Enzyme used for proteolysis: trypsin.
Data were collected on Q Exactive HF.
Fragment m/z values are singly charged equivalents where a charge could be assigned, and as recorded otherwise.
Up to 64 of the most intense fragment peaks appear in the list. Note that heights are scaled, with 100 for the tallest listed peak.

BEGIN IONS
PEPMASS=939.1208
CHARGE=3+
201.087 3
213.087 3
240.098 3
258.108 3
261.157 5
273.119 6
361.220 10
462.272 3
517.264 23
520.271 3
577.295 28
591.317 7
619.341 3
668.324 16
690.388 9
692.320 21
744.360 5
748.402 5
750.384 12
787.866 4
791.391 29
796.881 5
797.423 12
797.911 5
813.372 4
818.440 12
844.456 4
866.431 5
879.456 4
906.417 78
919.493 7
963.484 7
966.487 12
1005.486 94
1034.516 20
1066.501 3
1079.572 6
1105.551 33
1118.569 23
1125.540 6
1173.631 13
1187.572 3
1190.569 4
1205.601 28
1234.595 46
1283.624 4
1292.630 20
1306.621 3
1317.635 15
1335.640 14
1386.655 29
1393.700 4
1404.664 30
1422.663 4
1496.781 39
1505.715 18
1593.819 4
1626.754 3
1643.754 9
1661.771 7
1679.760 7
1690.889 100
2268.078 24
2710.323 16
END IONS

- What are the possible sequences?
  APPPVEVQTDAETSTSSLVDVDSESVR
Confidence: fairly confident

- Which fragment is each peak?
  361.220 (y3 +SVR), 577.295 (y5 +SE), 692.320 (y6 +D), 791.391 (y7 +V), 906.417 (y8 +D), 1005.486 (y9 +V), 1118.569 (y10 +L), 1205.601 (y11 +S), 1292.630 (y12 +S), 462.272 (b5), 591.317 (b6 +E), 690.388 (b7 +V), 818.440 (b8 +Q), 919.493 (b9 +T), 1034.516 (b10 +D), 1105.551 (b11 +A), 1234.595 (b12 +E), 1335.640 (b13 +T), 1422.663 (b14 +S), 1317.635 (b13-H2O), 1404.664 (b14-H2O), 1505.715 (b15-H2O), 201.087 (internal AE)

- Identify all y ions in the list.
  y3, y5, y6, y7, y8, y9, y10, y11 and y12.

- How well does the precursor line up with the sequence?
  Calculated m/z 939.1208 implies an error of 0.0 ppm.

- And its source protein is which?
  Mitochondrial outer membrane protein OM14 C-terminal domain-containing protein (VDGE_08267, A0A444S0Z7), residues 76 to 102; it is shared, with other genes numbering 1.

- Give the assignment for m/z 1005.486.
  It is y9 at m/z 1005.486: the last 9 residues (VDVDSESVR), charge 1+.